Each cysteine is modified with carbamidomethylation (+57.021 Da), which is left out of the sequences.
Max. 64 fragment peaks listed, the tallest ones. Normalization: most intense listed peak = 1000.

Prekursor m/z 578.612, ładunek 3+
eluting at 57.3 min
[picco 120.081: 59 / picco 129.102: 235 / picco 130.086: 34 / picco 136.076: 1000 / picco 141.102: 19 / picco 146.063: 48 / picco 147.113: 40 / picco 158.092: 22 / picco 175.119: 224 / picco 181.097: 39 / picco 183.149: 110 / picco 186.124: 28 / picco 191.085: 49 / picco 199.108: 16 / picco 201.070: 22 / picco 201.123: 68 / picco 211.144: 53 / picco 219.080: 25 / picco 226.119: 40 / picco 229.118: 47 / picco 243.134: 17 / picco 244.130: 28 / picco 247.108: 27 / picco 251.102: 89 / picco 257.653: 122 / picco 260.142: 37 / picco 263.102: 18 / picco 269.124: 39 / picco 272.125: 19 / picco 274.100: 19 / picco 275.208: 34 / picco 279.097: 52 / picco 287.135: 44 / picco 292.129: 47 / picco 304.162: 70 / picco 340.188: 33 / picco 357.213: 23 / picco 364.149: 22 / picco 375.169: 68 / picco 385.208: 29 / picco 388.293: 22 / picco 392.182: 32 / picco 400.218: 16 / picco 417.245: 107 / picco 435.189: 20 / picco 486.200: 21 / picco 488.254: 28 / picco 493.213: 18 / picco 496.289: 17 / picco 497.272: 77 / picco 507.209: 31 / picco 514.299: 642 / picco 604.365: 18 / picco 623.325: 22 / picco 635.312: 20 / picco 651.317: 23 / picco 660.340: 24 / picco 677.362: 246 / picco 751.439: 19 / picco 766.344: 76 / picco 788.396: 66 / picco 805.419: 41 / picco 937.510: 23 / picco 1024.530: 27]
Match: MKDLYDYQYPIER (98%)
Modifications: none | Molecular formula: C79H116N18O24S | Monoisotopic mass: 1732.8131 Da | Explained intensity: 77% | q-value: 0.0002 | Protein match: Cytoplasmic filament protein A (cfpA, Q73PF7) | Measured neutral mass: 1732.814 Da
Peak annotations:
[picco 120.081: 59 (?) / picco 129.102: 235 (?) / picco 130.086: 34 (?) / picco 136.076: 1000 (imm Y) / picco 141.102: 19 (?) / picco 146.063: 48 (?) / picco 147.113: 40 (?) / picco 158.092: 22 (y1-NH3+) / picco 175.119: 224 (y1+) / picco 181.097: 39 (?) / picco 183.149: 110 (internal PI-CO) / picco 186.124: 28 (?) / picco 191.085: 49 (?) / picco 199.108: 16 (?) / picco 201.070: 22 (?) / picco 201.123: 68 (internal DL-CO) / picco 211.144: 53 (internal PI) / picco 219.080: 25 (?) / picco 226.119: 40 (?) / picco 229.118: 47 (internal DL) / picco 243.134: 17 (internal IE) / picco 244.130: 28 (internal KD) / picco 247.108: 27 (?) / picco 251.102: 89 (internal YD-CO) / picco 257.653: 122 (y4++) / picco 260.142: 37 (b2+) / picco 263.102: 18 (?) / picco 269.124: 39 (?) / picco 272.125: 19 (?) / picco 274.100: 19 (?) / picco 275.208: 34 (?) / picco 279.097: 52 (internal YD) / picco 287.135: 44 (y2-NH3+) / picco 292.129: 47 (internal YQ) / picco 304.162: 70 (y2+) / picco 340.188: 33 (internal PIE) / picco 357.213: 23 (internal KDL) / picco 364.149: 22 (?) / picco 375.169: 68 (b3+) / picco 385.208: 29 (?) / picco 388.293: 22 (?) / picco 392.182: 32 (internal DLY) / picco 400.218: 16 (y3-NH3+) / picco 417.245: 107 (y3+) / picco 435.189: 20 (?) / picco 486.200: 21 (?) / picco 488.254: 28 (b4+) / picco 493.213: 18 (?) / picco 496.289: 17 (y4-H2O+) / picco 497.272: 77 (y4-NH3+) / picco 507.209: 31 (internal DLYD) / picco 514.299: 642 (y4+) / picco 604.365: 18 (?) / picco 623.325: 22 (a5+) / picco 635.312: 20 (?) / picco 651.317: 23 (b5+) / picco 660.340: 24 (y5-NH3+) / picco 677.362: 246 (y5+) / picco 751.439: 19 (?) / picco 766.344: 76 (b6+) / picco 788.396: 66 (y6-NH3+) / picco 805.419: 41 (y6+) / picco 937.510: 23 (?) / picco 1024.530: 27 (?)]

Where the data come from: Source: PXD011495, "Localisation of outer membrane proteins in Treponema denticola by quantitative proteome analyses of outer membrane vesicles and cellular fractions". Sample from Treponema denticola ATCC 35405. Sample conditions: strain: ATCC 35405. Peptides were generated by digestion with trypsin. Instrument used: Q Exactive.